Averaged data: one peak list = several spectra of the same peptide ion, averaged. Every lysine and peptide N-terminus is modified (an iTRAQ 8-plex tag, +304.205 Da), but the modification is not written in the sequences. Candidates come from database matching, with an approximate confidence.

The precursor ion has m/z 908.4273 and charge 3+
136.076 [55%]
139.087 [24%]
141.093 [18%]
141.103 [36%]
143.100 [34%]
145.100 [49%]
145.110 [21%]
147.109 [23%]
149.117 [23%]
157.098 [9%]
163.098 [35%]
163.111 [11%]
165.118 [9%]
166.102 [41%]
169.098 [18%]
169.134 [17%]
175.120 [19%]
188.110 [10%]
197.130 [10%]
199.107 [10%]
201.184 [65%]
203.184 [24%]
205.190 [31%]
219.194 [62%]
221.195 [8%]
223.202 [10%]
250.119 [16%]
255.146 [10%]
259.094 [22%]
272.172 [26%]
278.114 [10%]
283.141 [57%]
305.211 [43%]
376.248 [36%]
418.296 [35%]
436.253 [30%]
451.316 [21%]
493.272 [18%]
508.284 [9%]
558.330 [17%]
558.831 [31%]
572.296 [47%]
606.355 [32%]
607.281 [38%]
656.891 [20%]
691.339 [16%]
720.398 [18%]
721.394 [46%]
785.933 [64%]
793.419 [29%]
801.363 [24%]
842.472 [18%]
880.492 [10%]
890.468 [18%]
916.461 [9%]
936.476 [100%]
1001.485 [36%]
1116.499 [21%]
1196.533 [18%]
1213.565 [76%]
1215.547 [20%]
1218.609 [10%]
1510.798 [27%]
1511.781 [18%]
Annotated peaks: [(175.120, "y1"), (272.172, "y2"), (572.296, "y4"), (801.363, "y6"), (1001.485, "y8"), (1116.499, "y9"), (1213.565, "y10"), (607.281, "y10^2"), (436.253, "b1"), (493.272, "b2"), (606.355, "b3"), (721.394, "b4"), (936.476, "b6"), (1218.609, "b9"), (255.146, "y2-NH3"), (1196.533, "y10-NH3"), (283.141, "internal NPA"), (136.076, "Y immonium"), (305.211, "whole tag")]
Likeliest peptide: MGIDTNPANYEPN[Deamidated]SINDNWPR (confidence 99%)
Calculated monoisotopic mass: 2722.2600 Da | Matched intensity: 40% | Bond coverage: 13 of 20 | Residues whose order the peaks leave open: T5-N6, P7-N9, Y10-E11, S14-I15, N16-D17, N18-W19

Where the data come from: Species of origin: Escherichia coli. Precursor fragmentation: HCD.